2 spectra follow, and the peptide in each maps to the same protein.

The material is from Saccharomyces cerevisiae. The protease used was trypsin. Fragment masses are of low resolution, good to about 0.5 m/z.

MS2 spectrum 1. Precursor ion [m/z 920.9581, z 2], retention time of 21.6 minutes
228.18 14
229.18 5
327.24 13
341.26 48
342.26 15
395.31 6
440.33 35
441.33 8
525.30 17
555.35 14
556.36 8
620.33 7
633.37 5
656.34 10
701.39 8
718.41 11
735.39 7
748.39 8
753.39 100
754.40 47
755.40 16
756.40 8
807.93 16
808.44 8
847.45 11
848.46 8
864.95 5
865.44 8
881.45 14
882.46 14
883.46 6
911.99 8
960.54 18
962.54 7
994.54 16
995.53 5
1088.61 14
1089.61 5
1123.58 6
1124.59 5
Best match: INLVDYELQPMGSFSK
Confidence in the match: 99%
Fragment ions: {"753.39": "y(7)", "341.26": "b(3)", "754.40": "y(7)+i", "440.33": "b(4)", "960.54": "b(8)", "525.30": "y(5)", "994.54": "y(9)", "228.18": "b(2)", "1088.61": "b(9)", "881.45": "y(8)", "555.35": "b(5)", "847.45": "b(7)", "718.41": "b(6)", "656.34": "y(6)", "911.99": "parent-H2O^2", "701.39": "b(6)-NH3", "735.39": "y(7)-H2O", "1123.58": "y(10)", "995.53": "y(9)+i", "1124.59": "y(10)+i", "1089.61": "b(9)+i"}

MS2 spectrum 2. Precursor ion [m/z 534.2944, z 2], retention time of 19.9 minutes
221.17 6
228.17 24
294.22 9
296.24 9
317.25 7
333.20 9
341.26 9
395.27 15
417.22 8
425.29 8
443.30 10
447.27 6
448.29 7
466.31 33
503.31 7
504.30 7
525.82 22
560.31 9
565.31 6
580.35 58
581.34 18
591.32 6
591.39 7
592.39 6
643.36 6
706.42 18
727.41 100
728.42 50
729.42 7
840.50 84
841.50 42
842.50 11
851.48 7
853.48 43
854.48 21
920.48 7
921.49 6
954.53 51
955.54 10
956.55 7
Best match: INIFNATFK
Confidence in the match: 99%
Fragment ions: {"727.41": "y(6)", "840.50": "y(7)", "580.35": "y(5)", "954.53": "y(8)", "728.42": "y(6)+i", "841.50": "y(7)+i", "466.31": "y(4)", "228.17": "b(2)", "581.34": "y(5)+i", "395.27": "y(3)", "955.54": "y(8)+i", "341.26": "b(3)", "294.22": "y(2)", "448.29": "y(4)-H2O", "921.49": "b(8)"}

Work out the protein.
Vacuolar protein sorting-associated protein 30 (VPS30, Q02948).

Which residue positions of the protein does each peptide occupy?
INIFNATFK (320-328), INLVDYELQPMGSFSK (376-391).

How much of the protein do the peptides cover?
4% of the sequence (25 out of 557 residues).